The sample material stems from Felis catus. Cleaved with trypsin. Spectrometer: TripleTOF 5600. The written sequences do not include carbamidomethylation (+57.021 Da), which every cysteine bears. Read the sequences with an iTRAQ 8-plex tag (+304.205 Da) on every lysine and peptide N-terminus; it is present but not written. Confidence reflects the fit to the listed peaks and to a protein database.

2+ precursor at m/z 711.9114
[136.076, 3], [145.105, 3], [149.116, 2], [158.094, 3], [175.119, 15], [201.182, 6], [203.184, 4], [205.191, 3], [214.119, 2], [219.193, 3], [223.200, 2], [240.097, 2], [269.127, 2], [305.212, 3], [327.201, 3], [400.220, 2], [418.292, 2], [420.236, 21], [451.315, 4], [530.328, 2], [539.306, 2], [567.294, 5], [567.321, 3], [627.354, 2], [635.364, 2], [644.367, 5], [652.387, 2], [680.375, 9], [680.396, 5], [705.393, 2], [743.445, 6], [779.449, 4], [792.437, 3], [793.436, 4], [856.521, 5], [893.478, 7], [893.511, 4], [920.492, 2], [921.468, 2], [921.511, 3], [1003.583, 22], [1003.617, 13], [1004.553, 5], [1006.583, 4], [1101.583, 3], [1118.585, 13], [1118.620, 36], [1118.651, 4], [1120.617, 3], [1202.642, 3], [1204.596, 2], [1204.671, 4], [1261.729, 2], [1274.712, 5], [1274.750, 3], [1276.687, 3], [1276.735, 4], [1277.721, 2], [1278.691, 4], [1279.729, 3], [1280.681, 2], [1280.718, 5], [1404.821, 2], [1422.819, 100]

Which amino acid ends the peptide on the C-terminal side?
Residue: arginine (R).

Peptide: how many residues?
Its length is 9 residues.

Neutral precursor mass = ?
A neutral mass of 1421.808 Da follows from (m/z − 1.00728) × 2.

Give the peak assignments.
y1-17 (158.094) | y1 (175.119) | intact tag (305.212) | int LVN (327.201) | y3-17 (400.220) | b1 (420.236) | y4 (530.328) | a2 (539.306) | y5-17 (627.354) | y5 (644.367) | a3 (652.387) | b3 (680.396) | y6 (743.445) | b4 (779.449) | y7 (856.521) | b5 (893.511) | y8 (1003.583) | b6 (1006.583) | prec (1422.819)

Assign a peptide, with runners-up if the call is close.
DFLVNLLER (0.99)

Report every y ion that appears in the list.
y1, y4, y5, y6, y7 and y8.

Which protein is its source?
Collagen type VI alpha 3 chain (COL6A3, A0ABI7X184), residues 57 to 65.

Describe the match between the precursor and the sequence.
Calculated m/z 711.9165 implies an error of -7.2 ppm.